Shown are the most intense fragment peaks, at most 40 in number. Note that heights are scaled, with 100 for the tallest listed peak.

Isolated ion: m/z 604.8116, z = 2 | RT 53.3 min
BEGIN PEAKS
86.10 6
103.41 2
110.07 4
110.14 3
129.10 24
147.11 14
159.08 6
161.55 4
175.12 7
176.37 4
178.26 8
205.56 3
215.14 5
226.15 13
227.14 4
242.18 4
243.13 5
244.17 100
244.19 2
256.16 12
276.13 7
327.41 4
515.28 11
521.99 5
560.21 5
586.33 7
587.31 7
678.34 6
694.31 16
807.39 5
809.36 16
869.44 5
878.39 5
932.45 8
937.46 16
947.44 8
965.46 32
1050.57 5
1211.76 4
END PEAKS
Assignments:
ion	m/z
y1 +K	147.11
y2 +P	244.17
y7	809.36
y8 +K	937.46
b2 +SA	159.08
b5 +IKD	515.28
b6 +Y	678.34
b9 +ATD	965.46
y1-H2O	129.10
y2-H2O	226.15
y2-NH3	227.14
b9-H2O	947.44
internal IK	242.18
imm(L/I)	86.10
Peptide: SAIKDYATDPK 99%
Elemental formula: C53H85N13O19; Precursor error: +0.1 ppm; Matched intensity: 65%; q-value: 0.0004; Neutral mass: 1207.609 Da

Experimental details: Recorded for this sample: organism: Saccharomyces cerevisiae. Enzymatic digestion was performed using trypsin. Fragmented using HCD.